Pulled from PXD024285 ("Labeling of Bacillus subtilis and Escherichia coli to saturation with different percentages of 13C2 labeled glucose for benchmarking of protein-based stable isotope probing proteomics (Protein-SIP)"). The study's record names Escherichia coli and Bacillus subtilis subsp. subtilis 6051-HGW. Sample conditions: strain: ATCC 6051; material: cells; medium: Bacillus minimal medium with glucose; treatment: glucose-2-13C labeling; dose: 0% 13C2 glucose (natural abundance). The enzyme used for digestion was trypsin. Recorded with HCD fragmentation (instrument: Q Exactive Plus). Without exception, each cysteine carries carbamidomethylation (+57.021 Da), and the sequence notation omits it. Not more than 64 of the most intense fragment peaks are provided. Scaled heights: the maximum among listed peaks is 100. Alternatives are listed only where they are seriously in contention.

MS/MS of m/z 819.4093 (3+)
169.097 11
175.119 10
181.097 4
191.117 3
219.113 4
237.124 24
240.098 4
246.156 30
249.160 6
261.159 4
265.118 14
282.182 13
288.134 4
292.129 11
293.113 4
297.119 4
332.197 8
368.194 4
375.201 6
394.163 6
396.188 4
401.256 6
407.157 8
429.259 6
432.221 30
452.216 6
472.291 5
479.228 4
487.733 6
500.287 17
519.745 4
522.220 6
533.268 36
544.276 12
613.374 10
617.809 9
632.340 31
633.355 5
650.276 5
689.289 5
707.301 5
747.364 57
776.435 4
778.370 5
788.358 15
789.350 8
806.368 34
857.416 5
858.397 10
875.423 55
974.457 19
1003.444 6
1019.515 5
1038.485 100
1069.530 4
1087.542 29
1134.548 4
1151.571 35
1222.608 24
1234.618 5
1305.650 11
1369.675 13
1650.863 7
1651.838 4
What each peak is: 169.097 = int(PA); 175.119 = y1; 191.117 = int(FA-CO); 219.113 = int(FA); 237.124 = a2; 246.156 = y2; 261.159 = int(LF); 265.118 = b2; 282.182 = int(PAL); 292.129 = int(YQ); 293.113 = int(YE); 332.197 = int(ALF); 375.201 = y3; 394.163 = b3; 407.157 = int(YQD); 432.221 = y4; 500.287 = int(PALFA); 519.745 = y9^2; 522.220 = b4; 533.268 = y5; 613.374 = int(PALFAI); 632.340 = y6; 650.276 = b6; 689.289 = b7-H2O; 707.301 = b7; 747.364 = y7; 778.370 = a8; 788.358 = b8-H2O; 789.350 = b8-NH3; 806.368 = b8; 857.416 = y8-H2O; 858.397 = y8-NH3; 875.423 = y8; 974.457 = b10; 1038.485 = y9; 1069.530 = b11-H2O; 1087.542 = b11; 1134.548 = y10-NH3; 1151.571 = y10; 1222.608 = y11; 1234.618 = b12; 1305.650 = b13; 1369.675 = y12; 1650.863 = y15
Sequences that fit:
1) TYEQGAGVPALFAIYQDVTGEAR - firm, 99%
Modifications: none | Chemical formula: C110H166N28O36 | Share of listed intensity explained: 87% | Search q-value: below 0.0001 | Protein: Ketol-acid reductoisomerase (NADP(+)) (ilvC, P37253) | Location: 139-161 | Observed mass: 2455.206 Da | Order taken from the database: T1-Y2, G5-A6, P9-A10